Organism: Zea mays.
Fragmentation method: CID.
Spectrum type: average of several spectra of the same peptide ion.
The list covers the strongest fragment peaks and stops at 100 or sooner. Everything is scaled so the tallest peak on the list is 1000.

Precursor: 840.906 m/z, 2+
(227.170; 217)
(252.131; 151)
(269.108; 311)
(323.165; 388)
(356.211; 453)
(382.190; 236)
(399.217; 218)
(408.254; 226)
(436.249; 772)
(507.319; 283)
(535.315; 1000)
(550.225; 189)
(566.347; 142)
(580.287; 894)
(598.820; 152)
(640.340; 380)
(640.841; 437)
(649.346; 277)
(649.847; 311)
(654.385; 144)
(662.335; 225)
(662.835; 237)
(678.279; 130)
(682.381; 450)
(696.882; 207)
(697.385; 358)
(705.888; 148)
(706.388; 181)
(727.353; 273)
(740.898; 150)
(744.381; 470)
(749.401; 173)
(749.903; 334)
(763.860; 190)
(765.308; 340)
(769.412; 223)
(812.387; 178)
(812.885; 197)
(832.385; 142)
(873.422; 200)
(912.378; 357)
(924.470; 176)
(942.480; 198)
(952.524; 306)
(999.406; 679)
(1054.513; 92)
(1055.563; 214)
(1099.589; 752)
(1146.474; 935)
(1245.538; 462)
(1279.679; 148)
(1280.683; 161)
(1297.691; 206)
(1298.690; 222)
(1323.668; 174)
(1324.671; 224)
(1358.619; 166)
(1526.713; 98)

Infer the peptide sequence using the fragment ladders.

At charge 2+, a precursor m/z of 840.906 gives a neutral mass of 1679.797 Da.

y series, reading in from the C-terminus, initial value water plus a proton (19.018):
y? 550.225: +531.207 = an unread stretch
y? 678.279: +128.054 = Q
y? 765.308: +87.029 = S
y? 912.378: +147.070 = F
y? 999.406: +87.028 = S
y? 1146.474: +147.068 = F
y? 1245.538: +99.064 = V
y? 1358.619: +113.081 = L/I
y? 1526.713: +168.094 = possibly A + P
From the final y ion to the full peptide (MH+): 154.09 = possibly G + P

b ladder, starting at 1.007 for a proton, read from the N-terminus:
b? 252.131: +251.124 = an unread stretch
b? 323.165: +71.034 = A
b? 436.249: +113.084 = L/I
b? 535.315: +99.066 = V
b? 682.381: +147.066 = F
b? 769.412: +87.031 = S

b 252.131 plus y 1526.713 differs from the neutral mass plus two protons by 97.03 = P

Together the steps give {154.09}PALVFSFSQ{531.207}, with each open stretch written as its mass. L = Leu or Ile.

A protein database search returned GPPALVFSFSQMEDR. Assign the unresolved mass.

GP accounts for the 154.09 gap (calc. 154.074).
MEDR accounts for the 531.207 gap (calc. 531.211).
The whole peptide comes to 1679.798 Da, against 1679.797 measured.

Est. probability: 99%
Matched peaks: 550.23 (y4) | 678.28 (y5) | 765.31 (y6) | 912.38 (y7) | 999.41 (y8) | 1146.47 (y9) | 1245.54 (y10) | 1358.62 (y11) | 1526.71 (y13) | 763.86 (y13++) | 812.39 (y14++) | 252.13 (b3) | 323.17 (b4) | 436.25 (b5) | 535.32 (b6) | 682.38 (b7) | 769.41 (b8) | 408.25 (a5) | 507.32 (a6) | 654.39 (a7) | 832.39 (prec-NH3++) | 812.89 (y14++ M+1)